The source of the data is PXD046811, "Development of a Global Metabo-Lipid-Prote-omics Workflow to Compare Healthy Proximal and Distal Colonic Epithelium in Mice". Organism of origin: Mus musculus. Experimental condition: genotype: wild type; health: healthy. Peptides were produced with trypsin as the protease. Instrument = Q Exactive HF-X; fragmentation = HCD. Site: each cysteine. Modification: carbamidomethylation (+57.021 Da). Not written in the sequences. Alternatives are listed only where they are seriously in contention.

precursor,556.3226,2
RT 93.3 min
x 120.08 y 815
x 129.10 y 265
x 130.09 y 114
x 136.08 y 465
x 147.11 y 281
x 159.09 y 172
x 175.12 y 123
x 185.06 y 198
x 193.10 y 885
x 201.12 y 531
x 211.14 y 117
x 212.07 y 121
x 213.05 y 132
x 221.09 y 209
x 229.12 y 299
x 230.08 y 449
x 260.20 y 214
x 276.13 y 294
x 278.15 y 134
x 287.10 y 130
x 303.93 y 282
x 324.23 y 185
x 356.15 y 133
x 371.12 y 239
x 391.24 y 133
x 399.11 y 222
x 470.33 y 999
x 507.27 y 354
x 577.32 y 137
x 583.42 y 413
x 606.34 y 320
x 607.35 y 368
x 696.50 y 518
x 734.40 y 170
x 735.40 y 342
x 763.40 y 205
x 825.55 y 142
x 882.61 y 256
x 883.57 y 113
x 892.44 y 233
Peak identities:
147.11  y1 +K
260.20  y2 +L
470.33  y4 +PI
583.42  y5 +L
696.50  y6 +L
825.55  y7 +E
230.08  b2 +DN
287.10  b3 +G
129.10  y1-H2O
130.09  y1-NH3
212.07  b2-H2O
213.05  b2-NH3
399.11  b4-NH3
324.23  internal LLP
ID: DNGELLPILK (prob. 0.99)
PTMs: none; Elemental formula: C50H86N12O16; Precursor mass error: +2.0 ppm; Matched intensity: 36%; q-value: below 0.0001; Protein match: Glutaredoxin-3 (Glrx3, Q9CQM9); Location: 325-334; Species: Mus musculus; Neutral mass: 1110.631 Da
Probably mixed in: GYEWWLMK/2 at m/z 556.77, with b2 221.09, y2 278.15, y3 391.24, y4 577.32, y5 763.40, y6 892.44